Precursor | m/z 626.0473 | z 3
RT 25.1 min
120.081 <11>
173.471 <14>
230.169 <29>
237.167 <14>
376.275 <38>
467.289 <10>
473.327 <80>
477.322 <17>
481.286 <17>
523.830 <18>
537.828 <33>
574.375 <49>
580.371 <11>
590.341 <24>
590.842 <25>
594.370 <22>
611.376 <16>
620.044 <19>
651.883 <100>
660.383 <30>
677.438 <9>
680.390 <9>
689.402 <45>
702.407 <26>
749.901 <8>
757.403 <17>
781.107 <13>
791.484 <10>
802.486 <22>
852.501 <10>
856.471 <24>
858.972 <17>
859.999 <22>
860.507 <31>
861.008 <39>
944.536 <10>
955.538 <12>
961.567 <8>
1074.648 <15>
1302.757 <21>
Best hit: [TMT6plex]-TRPLYTLLDTPK[TMT6plex] (confidence 99%)
PTMs: a TMT 6/10/11-plex tag on the N-terminus and a TMT 6/10/11-plex tag on K12
Monoisotopic mass: 1875.1235 Da
Precursor mass error: -1.8 ppm
Intensity explained: 63%
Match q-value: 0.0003
Species: Chaetomium thermophilum
Order not fixed by the main ion series: T1-L4, Y5-T6
Explained peaks: 230.17 tag ion, 237.17 y2 2+, 376.28 y1, 473.33 y2, 481.29 b6 2+, 537.83 b7 2+, 574.38 y3, 590.34 y8 2+, 590.84 y8 2+ isotope, 594.37 b8 2+, 620.04 parent-H2O 3+, 651.88 b9 2+, 689.40 y4, 702.41 b10 2+, 802.49 y5, 944.54 b6-NH3, 961.57 b6, 1074.65 b7, 1302.76 b9

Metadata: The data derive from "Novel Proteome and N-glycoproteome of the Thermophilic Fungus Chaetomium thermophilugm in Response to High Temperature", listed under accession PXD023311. Taxonomy: Thermochaetoides thermophila. Sample details: strain: CGMCC 3.17990; material: mycelium; medium: CCM medium; time: 3 days growth; temperature: 30, 50 and 55 °C mixed in one TMT set; fraction: 8. The sample was digested using trypsin. Acquisition details: instrument Q Exactive Plus, fragmentation HCD.